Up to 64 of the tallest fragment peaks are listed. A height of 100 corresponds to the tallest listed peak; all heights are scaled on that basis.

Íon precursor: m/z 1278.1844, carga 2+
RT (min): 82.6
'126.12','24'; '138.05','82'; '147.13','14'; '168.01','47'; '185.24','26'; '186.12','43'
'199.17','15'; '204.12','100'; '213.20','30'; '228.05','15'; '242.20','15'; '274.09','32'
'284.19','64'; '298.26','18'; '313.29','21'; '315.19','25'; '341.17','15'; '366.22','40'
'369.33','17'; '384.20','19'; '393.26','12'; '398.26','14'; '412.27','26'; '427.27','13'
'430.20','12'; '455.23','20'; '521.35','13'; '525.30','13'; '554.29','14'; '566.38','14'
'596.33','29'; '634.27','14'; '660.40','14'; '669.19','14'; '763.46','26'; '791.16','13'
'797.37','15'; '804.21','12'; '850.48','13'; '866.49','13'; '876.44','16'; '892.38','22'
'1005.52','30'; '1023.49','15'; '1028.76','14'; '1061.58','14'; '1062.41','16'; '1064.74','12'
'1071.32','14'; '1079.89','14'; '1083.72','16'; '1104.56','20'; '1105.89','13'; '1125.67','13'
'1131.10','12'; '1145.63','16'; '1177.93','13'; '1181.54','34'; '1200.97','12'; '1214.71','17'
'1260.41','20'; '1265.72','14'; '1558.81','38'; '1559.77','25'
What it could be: {"VIALQAGGSAEPEEVVLEELQVFK": "99%"}
Modifications: none
Formula: C115H187N27O38
Monoisotopic mass: 2554.3530 Da
Mass error: +0.5 ppm
From protein: Semaphorin-3G (SEMA3G, Q9NS98)
Position in protein: 466-489
Order not shown by the fragments: V1-I2, L4-Q5, G7-S9, A10-E11, P12-V15, V22-F23
Fragment ions: 147.13 = y(1), 185.24 = a(2), 213.20 = b(2), 284.19 = b(3), 369.33 = a(4), 393.26 = y(3), 521.35 = y(4), 525.30 = b(5), 596.33 = b(6), 634.27 = y(5), 763.46 = y(6), 797.37 = b(9), 850.48 = b(10)-H2O, 892.38 = y(7), 1005.52 = y(8), 1104.56 = y(9), 1558.81 = y(13), 1559.77 = y(13) 13C

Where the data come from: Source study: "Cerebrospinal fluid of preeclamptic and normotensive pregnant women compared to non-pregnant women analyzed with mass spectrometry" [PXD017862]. Species sampled: Homo sapiens. Digestion of the proteins employed trypsin. Mass spectrometer: Orbitrap Fusion Lumos. Fragmentation method: HCD. Fragment tolerance: 0.5 m/z.